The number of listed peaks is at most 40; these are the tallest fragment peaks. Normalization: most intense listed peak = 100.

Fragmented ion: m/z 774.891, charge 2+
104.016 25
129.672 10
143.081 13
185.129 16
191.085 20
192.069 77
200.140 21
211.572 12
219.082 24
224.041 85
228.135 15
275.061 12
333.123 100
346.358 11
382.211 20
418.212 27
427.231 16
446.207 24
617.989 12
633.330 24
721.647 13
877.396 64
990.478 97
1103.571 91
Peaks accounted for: a2 = 191.085 | int NI-CO = 200.140 | b2 = 219.082 | int NI = 228.135 | b3 = 333.123 | a4 = 418.212 | b4 = 446.207 | y6 = 633.330 | y8 = 877.396 | y9 = 990.478 | y10 = 1103.571
Top hit: SMNIILEDTAQGTR - fairly high
Chemical formula: C63H109N19O24S; Calculated mass: 1547.7614 Da; Explained intensity: 61%; Bonds covered: 6 of 13

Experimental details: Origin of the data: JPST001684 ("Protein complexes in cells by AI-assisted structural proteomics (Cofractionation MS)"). Material from Bacillus subtilis subsp. subtilis str. 168 was analysed. Conditions of this sample: strain: 168. Digestion: trypsin. Tandem mass spectra were obtained on Q Exactive.